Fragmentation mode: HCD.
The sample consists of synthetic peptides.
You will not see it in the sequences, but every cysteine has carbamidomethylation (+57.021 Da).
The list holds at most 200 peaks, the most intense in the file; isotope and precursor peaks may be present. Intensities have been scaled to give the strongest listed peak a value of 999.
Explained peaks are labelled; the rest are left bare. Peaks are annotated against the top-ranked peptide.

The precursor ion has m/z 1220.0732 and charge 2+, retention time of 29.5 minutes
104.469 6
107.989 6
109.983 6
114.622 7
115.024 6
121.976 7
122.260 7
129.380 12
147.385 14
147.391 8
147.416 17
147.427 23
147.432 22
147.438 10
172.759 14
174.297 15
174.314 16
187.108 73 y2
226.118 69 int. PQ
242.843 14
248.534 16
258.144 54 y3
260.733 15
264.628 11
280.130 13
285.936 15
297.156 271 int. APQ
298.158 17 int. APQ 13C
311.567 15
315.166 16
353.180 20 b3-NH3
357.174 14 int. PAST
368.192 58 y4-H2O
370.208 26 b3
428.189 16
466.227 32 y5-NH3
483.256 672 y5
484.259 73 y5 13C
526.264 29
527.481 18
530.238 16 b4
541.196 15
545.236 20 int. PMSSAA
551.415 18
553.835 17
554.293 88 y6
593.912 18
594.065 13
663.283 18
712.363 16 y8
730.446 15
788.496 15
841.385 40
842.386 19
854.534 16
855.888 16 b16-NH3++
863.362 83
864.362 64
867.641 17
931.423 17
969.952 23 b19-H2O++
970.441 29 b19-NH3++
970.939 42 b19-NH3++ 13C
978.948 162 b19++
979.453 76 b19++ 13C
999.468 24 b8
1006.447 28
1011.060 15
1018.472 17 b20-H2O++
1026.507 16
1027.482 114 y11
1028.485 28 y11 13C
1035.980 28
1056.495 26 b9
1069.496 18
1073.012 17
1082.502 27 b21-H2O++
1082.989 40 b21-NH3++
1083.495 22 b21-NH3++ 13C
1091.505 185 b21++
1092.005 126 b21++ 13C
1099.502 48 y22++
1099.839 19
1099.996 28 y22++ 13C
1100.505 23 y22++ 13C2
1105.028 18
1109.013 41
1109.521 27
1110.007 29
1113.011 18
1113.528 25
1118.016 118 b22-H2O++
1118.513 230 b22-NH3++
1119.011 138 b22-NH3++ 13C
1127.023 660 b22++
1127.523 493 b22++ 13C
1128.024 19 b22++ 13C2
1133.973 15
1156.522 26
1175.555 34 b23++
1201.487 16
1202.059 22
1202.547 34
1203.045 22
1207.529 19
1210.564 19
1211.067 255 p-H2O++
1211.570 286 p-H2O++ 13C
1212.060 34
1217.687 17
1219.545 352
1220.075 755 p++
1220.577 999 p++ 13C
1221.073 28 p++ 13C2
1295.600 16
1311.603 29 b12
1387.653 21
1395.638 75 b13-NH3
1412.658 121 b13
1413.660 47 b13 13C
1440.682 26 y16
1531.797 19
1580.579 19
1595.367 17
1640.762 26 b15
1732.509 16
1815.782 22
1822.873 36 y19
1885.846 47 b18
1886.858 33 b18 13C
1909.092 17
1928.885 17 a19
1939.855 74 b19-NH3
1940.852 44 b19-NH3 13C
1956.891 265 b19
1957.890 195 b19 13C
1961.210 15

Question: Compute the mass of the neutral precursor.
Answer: From (m/z − 1.00728) × 2 we get 2438.132 Da.

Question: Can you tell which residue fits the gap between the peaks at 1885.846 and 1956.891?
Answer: The spacing comes out at 71.045. That corresponds to alanine (A), residue mass 71.037.

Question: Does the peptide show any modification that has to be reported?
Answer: No reportable modification.

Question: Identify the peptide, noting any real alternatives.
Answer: QLQCSPREGPASTPMSSAAPQAPA
Confidence: confident
Runners-up: none

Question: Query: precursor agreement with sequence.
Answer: The computed m/z is 1220.0732; the error is therefore 0.0 ppm.